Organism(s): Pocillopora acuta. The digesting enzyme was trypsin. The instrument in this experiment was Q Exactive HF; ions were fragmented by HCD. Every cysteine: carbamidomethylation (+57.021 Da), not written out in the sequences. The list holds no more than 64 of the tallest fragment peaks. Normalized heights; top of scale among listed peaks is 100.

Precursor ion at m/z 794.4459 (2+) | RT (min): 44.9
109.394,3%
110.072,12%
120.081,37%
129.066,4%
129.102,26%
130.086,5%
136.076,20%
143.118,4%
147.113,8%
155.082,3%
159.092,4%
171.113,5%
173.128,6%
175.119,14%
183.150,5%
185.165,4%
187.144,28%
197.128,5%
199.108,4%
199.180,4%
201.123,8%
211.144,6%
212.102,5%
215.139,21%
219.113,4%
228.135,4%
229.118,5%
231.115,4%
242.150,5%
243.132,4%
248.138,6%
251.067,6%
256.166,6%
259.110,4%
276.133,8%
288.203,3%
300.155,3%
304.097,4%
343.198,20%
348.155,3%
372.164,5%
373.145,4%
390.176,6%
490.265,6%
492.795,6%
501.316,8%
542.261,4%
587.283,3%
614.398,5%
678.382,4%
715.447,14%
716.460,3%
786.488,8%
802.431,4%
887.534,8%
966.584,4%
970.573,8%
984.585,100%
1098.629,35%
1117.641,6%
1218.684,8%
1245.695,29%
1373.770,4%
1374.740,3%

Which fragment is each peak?
175.119: y1 +R, 288.203: y2 +L, 501.316: y5 +AAA, 614.398: y6 +I, 715.447: y7 +T, 786.488: y8 +A, 887.534: y9 +T, 984.585: y10 +P, 492.795: y10++, 1098.629: y11 +N, 1245.695: y12 +F, 215.139: b2 +TL, 343.198: b3 +Q, 490.265: b4 +F, 678.382: y13-H2O++, 197.128: b2-H2O, 587.283: b5-NH3, 187.144: a2, 171.113: internal PT-CO, 199.108: internal PT, 212.102: internal NP, 242.150: internal LQ, 248.138: internal QF-CO, 256.166: internal IAA, 276.133: internal QF, 390.176: internal QFN, 120.081: immonium F

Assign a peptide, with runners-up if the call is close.
TLQFNPTATIAAALR, probability 99%

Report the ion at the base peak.
m/z 984.585: y10, the last 10 residues (PTATIAAALR), charge 1+.

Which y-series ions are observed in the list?
y1, y2, y5, y6, y7, y8, y9, y10, y11 and y12.